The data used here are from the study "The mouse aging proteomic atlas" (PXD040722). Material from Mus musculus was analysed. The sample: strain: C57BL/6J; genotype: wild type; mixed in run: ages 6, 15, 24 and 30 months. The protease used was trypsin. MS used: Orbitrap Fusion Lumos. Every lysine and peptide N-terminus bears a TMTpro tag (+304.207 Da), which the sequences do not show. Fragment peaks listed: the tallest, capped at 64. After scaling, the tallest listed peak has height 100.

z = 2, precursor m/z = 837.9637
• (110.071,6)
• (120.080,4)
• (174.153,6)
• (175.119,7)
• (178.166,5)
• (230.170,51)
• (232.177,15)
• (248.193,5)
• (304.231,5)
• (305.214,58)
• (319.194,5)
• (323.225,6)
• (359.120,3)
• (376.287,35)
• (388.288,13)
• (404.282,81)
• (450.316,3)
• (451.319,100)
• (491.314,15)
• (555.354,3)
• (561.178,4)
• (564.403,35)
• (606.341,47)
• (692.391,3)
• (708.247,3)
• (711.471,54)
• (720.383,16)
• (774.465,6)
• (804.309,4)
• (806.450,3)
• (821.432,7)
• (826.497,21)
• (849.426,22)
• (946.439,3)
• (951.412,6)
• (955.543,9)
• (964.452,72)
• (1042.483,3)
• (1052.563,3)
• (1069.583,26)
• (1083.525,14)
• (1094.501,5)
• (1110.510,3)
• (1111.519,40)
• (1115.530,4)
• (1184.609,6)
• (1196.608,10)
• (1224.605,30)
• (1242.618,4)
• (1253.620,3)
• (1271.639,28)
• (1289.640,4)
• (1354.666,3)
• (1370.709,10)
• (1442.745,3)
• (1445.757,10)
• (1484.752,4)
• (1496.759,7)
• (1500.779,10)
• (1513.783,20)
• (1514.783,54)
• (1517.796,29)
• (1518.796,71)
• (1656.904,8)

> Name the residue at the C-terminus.
Lysine, K.

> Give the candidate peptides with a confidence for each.
VSDNEDFLK (very high)

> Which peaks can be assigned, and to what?
imm F = 120.080; tag ion = 305.214; DNE internal = 359.120; a1 = 376.287; b1 = 404.282; y1 = 451.319; b2 = 491.314; y2 = 564.403; b3 = 606.341; a4 = 692.391; y3 = 711.471; b4 = 720.383; a5 = 821.432; y4 = 826.497; b5 = 849.426; b6-H2O = 946.439; y5 = 955.543; b6 = 964.452; y6-NH3 = 1052.563; y6 = 1069.583; a7 = 1083.525; b7-NH3 = 1094.501; b7 = 1111.519; y7 = 1184.609; a8 = 1196.608; b8 = 1224.605; y8-H2O = 1253.620; y8 = 1271.639